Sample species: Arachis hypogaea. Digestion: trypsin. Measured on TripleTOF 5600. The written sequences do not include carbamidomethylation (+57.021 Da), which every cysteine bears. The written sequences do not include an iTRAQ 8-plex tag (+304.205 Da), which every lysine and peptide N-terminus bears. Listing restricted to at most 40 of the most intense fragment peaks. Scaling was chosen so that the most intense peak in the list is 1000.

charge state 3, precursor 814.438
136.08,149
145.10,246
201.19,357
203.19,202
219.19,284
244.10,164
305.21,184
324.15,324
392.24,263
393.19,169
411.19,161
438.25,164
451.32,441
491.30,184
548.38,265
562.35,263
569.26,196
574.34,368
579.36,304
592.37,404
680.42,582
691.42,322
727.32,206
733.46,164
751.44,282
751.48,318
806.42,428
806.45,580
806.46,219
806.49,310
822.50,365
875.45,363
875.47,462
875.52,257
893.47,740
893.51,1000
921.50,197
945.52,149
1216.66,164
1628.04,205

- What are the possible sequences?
  SVTVDSPPESSSAAAATQK
Match probability: 99%

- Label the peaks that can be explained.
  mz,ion
392.24,b1
451.32,y1
562.35,y2-NH3
574.34,b3-H2O
592.37,b3
680.42,y3
691.42,b4
733.46,y4-H2O
806.46,b5
822.50,y5
875.47,b6-H2O
875.52,y6-H2O
893.47,b6
1216.66,b9

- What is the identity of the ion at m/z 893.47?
  You are looking at b6 at m/z 893.47, which corresponds to the first 6 residues (SVTVDS), charge 1+.

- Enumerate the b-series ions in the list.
  b1, b3, b4, b5, b6 and b9.